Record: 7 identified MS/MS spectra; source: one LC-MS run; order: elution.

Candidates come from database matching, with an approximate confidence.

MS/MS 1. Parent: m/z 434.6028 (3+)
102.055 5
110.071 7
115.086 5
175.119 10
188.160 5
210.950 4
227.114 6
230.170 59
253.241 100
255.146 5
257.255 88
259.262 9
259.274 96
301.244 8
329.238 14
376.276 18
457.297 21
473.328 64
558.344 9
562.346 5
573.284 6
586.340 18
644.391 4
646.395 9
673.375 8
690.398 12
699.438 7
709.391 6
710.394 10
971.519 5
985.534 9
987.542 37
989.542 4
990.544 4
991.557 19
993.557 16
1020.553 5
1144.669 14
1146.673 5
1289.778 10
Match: [TMT6plex]-VQESRPK[TMT6plex]
Est. probability: 99%
Marked peaks:
102.055 5 imm(E)
110.071 7 unassigned
115.086 5 unassigned
175.119 10 unassigned
188.160 5 unassigned
210.950 4 unassigned
227.114 6 unassigned
230.170 59 intact tag
253.241 100 unassigned
255.146 5 unassigned
257.255 88 unassigned
259.262 9 unassigned
259.274 96 unassigned
301.244 8 a1
329.238 14 b1
376.276 18 y1
457.297 21 b2
473.328 64 y2
558.344 9 a3
562.346 5 unassigned
573.284 6 unassigned
586.340 18 b3
644.391 4 unassigned
646.395 9 unassigned
673.375 8 b4
690.398 12 unassigned
699.438 7 y4-NH3
709.391 6 unassigned
710.394 10 unassigned
971.519 5 unassigned
985.534 9 unassigned
987.542 37 unassigned
989.542 4 unassigned
990.544 4 unassigned
991.557 19 unassigned
993.557 16 unassigned
1020.553 5 unassigned
1144.669 14 unassigned
1146.673 5 unassigned
1289.778 10 unassigned

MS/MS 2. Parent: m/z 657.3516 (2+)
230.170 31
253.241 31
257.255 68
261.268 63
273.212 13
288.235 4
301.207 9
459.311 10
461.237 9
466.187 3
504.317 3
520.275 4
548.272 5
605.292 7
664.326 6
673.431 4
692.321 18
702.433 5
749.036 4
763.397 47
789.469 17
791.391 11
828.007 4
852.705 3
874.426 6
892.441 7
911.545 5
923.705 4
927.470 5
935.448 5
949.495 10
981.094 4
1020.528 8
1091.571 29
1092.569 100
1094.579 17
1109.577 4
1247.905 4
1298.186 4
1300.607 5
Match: [TMT6plex]-AC[Carbamidomethyl]SGSVM[Oxidation]K[TMT6plex]
Est. probability: 90%
Marked peaks:
230.170 31 intact tag
253.241 31 unassigned
257.255 68 unassigned
261.268 63 unassigned
273.212 13 a1
288.235 4 unassigned
301.207 9 b1
459.311 10 y2-CH4SO
461.237 9 b2
466.187 3 unassigned
504.317 3 unassigned
520.275 4 a3
548.272 5 b3
605.292 7 b4
664.326 6 a5
673.431 4 unassigned
692.321 18 b5
702.433 5 y5-CH4SO
749.036 4 unassigned
763.397 47 a6
789.469 17 y6-CH4SO
791.391 11 b6
828.007 4 unassigned
852.705 3 unassigned
874.426 6 b7-CH4SO
892.441 7 unassigned
911.545 5 unassigned
923.705 4 unassigned
927.470 5 unassigned
935.448 5 unassigned
949.495 10 y7-CH4SO
981.094 4 unassigned
1020.528 8 unassigned
1091.571 29 unassigned
1092.569 100 unassigned
1094.579 17 unassigned
1109.577 4 unassigned
1247.905 4 unassigned
1298.186 4 unassigned
1300.607 5 unassigned

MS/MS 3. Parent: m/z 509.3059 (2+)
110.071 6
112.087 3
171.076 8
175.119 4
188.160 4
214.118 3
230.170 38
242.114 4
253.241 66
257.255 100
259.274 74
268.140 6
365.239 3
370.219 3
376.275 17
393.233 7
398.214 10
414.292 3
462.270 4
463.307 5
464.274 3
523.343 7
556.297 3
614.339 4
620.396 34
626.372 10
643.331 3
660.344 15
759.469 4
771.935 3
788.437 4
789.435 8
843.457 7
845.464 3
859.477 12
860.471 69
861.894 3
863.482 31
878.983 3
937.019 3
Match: [Acetyl]-AGARPFK[TMT6plex]
Est. probability: 90%
Marked peaks:
110.071 6 unassigned
112.087 3 imm(R-NH3)
171.076 8 b2
175.119 4 unassigned
188.160 4 unassigned
214.118 3 a3
230.170 38 intact tag
242.114 4 b3
253.241 66 unassigned
257.255 100 unassigned
259.274 74 unassigned
268.140 6 unassigned
365.239 3 unassigned
370.219 3 a4
376.275 17 y1
393.233 7 unassigned
398.214 10 b4
414.292 3 unassigned
462.270 4 unassigned
463.307 5 unassigned
464.274 3 unassigned
523.343 7 y2
556.297 3 unassigned
614.339 4 unassigned
620.396 34 y3
626.372 10 unassigned
643.331 3 unassigned
660.344 15 unassigned
759.469 4 y4-NH3
771.935 3 unassigned
788.437 4 unassigned
789.435 8 unassigned
843.457 7 unassigned
845.464 3 unassigned
859.477 12 unassigned
860.471 69 unassigned
861.894 3 unassigned
863.482 31 unassigned
878.983 3 unassigned
937.019 3 unassigned

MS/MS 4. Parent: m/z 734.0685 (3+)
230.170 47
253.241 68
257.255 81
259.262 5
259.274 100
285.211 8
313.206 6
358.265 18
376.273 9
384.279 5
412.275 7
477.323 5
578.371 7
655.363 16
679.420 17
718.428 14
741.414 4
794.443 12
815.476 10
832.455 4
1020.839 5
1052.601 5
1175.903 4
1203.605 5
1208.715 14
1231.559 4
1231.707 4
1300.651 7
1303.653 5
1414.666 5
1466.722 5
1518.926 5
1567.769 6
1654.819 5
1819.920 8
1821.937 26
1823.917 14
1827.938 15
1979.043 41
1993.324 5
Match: [TMT6plex]-M[Oxidation]VQDC[Carbamidomethyl]IGK[TMT6plex]DTTTK[TMT6plex]
Est. probability: 90%
Marked peaks:
230.170 47 intact tag
253.241 68 unassigned
257.255 81 unassigned
259.262 5 unassigned
259.274 100 unassigned
285.211 8 unassigned
313.206 6 unassigned
358.265 18 y1-H2O
376.273 9 y1
384.279 5 unassigned
412.275 7 b2-CH4SO
477.323 5 y2
578.371 7 y3
655.363 16 b4-CH4SO
679.420 17 y4
718.428 14 unassigned
741.414 4 y9++
794.443 12 y5
815.476 10 unassigned
832.455 4 unassigned
1020.839 5 unassigned
1052.601 5 unassigned
1175.903 4 unassigned
1203.605 5 unassigned
1208.715 14 y7
1231.559 4 unassigned
1231.707 4 unassigned
1300.651 7 unassigned
1303.653 5 unassigned
1414.666 5 unassigned
1466.722 5 unassigned
1518.926 5 unassigned
1567.769 6 unassigned
1654.819 5 unassigned
1819.920 8 unassigned
1821.937 26 unassigned
1823.917 14 unassigned
1827.938 15 unassigned
1979.043 41 unassigned
1993.324 5 unassigned

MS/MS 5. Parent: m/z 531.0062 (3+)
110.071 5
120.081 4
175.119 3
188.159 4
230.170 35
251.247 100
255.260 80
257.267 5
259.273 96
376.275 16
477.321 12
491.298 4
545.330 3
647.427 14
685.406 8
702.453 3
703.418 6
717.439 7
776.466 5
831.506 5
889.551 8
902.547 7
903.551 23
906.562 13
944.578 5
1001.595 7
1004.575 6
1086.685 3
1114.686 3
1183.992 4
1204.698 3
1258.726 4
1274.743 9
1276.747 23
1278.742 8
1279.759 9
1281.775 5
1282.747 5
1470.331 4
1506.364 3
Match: [TMT6plex]-K[TMT6plex]DLEGITK[TMT6plex]
Est. probability: 90%
Marked peaks:
110.071 5 unassigned
120.081 4 unassigned
175.119 3 unassigned
188.159 4 unassigned
230.170 35 intact tag
251.247 100 unassigned
255.260 80 unassigned
257.267 5 unassigned
259.273 96 unassigned
376.275 16 y1
477.321 12 y2
491.298 4 unassigned
545.330 3 unassigned
647.427 14 y4
685.406 8 unassigned
702.453 3 b2
703.418 6 unassigned
717.439 7 unassigned
776.466 5 y5
831.506 5 unassigned
889.551 8 y6
902.547 7 unassigned
903.551 23 unassigned
906.562 13 unassigned
944.578 5 b4
1001.595 7 b5
1004.575 6 y7
1086.685 3 a6
1114.686 3 b6
1183.992 4 unassigned
1204.698 3 unassigned
1258.726 4 unassigned
1274.743 9 unassigned
1276.747 23 unassigned
1278.742 8 unassigned
1279.759 9 unassigned
1281.775 5 unassigned
1282.747 5 unassigned
1470.331 4 unassigned
1506.364 3 unassigned

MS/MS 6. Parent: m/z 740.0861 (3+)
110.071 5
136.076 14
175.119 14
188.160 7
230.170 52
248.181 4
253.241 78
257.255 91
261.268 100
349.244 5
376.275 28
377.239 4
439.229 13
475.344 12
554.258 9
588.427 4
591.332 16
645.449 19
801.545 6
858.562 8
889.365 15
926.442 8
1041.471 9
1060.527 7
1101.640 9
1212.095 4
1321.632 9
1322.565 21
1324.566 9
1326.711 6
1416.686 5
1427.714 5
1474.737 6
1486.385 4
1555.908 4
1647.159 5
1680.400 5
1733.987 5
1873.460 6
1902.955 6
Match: [TMT6plex]-WK[TMT6plex]NDDGGEGGVGLVK[TMT6plex]
Est. probability: 99%
Marked peaks:
110.071 5 unassigned
136.076 14 unassigned
175.119 14 unassigned
188.160 7 unassigned
230.170 52 intact tag
248.181 4 unassigned
253.241 78 unassigned
257.255 91 unassigned
261.268 100 unassigned
349.244 5 unassigned
376.275 28 y1
377.239 4 unassigned
439.229 13 unassigned
475.344 12 y2
554.258 9 unassigned
588.427 4 y3
591.332 16 unassigned
645.449 19 y4
801.545 6 y6
858.562 8 y7
889.365 15 unassigned
926.442 8 unassigned
1041.471 9 unassigned
1060.527 7 unassigned
1101.640 9 y10
1212.095 4 unassigned
1321.632 9 unassigned
1322.565 21 unassigned
1324.566 9 unassigned
1326.711 6 unassigned
1416.686 5 unassigned
1427.714 5 unassigned
1474.737 6 b10
1486.385 4 unassigned
1555.908 4 unassigned
1647.159 5 unassigned
1680.400 5 unassigned
1733.987 5 unassigned
1873.460 6 unassigned
1902.955 6 unassigned

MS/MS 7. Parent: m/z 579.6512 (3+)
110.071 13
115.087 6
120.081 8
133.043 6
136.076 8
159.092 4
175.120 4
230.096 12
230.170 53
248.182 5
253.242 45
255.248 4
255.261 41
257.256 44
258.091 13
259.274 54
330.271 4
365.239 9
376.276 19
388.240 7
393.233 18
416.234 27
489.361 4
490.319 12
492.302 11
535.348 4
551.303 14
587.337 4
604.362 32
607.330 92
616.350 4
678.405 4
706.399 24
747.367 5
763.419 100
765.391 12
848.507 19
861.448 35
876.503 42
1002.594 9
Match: [TMT6plex]-YVDVGIPC[Carbamidomethyl]NNK[TMT6plex]
Est. probability: 99%
Marked peaks:
110.071 13 unassigned
115.087 6 unassigned
120.081 8 unassigned
133.043 6 imm(C(cam))
136.076 8 imm(Y)
159.092 4 unassigned
175.120 4 unassigned
230.096 12 internal-PC[Carbamidomethyl]-CO
230.170 53 intact tag
248.182 5 unassigned
253.242 45 unassigned
255.248 4 unassigned
255.261 41 unassigned
257.256 44 unassigned
258.091 13 internal-PC[Carbamidomethyl]
259.274 54 unassigned
330.271 4 unassigned
365.239 9 a1
376.276 19 y1
388.240 7 unassigned
393.233 18 b1
416.234 27 unassigned
489.361 4 unassigned
490.319 12 y2
492.302 11 b2
535.348 4 unassigned
551.303 14 unassigned
587.337 4 y3-NH3
604.362 32 y3
607.330 92 b3
616.350 4 unassigned
678.405 4 a4
706.399 24 b4
747.367 5 y4-NH3
763.419 100 b5
765.391 12 unassigned
848.507 19 a6
861.448 35 y5
876.503 42 b6
1002.594 9 unassigned

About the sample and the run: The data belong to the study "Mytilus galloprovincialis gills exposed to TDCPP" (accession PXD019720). The analysed material came from Mytilus galloprovincialis. Recorded for this sample: run type: fraction series; material: gills; mixed conditions: control, solvent control (acetone) and TDCPP 10 µg/L at 7 and 28 days; extract: high pH reversed-phase peptide fraction; fraction: fraction 5. Protease used: trypsin. Note that the instrument was LTQ Orbitrap Elite.